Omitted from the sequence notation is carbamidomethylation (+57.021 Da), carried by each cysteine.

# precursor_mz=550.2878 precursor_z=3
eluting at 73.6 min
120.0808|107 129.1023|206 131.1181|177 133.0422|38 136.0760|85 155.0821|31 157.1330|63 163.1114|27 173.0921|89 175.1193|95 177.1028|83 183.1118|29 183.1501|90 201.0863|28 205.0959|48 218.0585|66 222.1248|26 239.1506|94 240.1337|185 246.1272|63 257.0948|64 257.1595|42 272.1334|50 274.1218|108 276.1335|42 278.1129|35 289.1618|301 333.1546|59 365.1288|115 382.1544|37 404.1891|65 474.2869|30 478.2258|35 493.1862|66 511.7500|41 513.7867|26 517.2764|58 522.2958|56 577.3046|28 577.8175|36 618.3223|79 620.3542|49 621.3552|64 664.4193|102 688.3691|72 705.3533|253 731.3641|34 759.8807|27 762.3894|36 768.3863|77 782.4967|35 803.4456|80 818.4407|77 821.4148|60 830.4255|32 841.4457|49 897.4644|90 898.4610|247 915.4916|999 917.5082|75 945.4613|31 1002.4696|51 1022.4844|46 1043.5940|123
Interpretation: LCGFQKPISTLDNR (confidence 99%)
Modified residues: only the fixed ones; Theoretical neutral mass: 1647.8403 Da; Precursor mass error: +0.8 ppm; Matched intensity: 60%; Cleavages seen: 11 of 13; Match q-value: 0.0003; Protein's organism: Homo sapiens; Termini: one end was not made by the enzyme; Residues the ladder does not order: G3-Q5
Peak labels: imm(F) (120.0808), imm(C(cam)) (133.0422), y1 (175.1193), int. GF-CO (177.1028), int. GF (205.0959), int. CG (218.0585), a2 (246.1272), int. QK (257.1595), y2-NH3 (272.1334), b2 (274.1218), int. FQ (276.1335), y2 (289.1618), int. GFQ (333.1546), int. CGF (365.1288), y3 (404.1891), int. CGFQ (493.1862), y9-NH3++ (513.7867), y4 (517.2764), y9++ (522.2958), y10-NH3++ (577.8175), y5 (618.3223), y12++ (688.3691), y6 (705.3533), y13++ (768.3863), y7 (818.4407), y8-NH3 (898.4610), y8 (915.4916), y9 (1043.5940)

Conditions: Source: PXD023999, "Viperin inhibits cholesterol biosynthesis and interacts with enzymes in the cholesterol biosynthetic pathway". Sample organism: Homo sapiens. The sample: strain: HEK293T; material: cells; genotype: 3x-FLAG-viperin overexpression; treatment: anti-FLAG pull-down; extract: anti-FLAG immunoprecipitation. Protein cleavage by trypsin. Peptides were fragmented with HCD and the spectra were recorded on Orbitrap Fusion.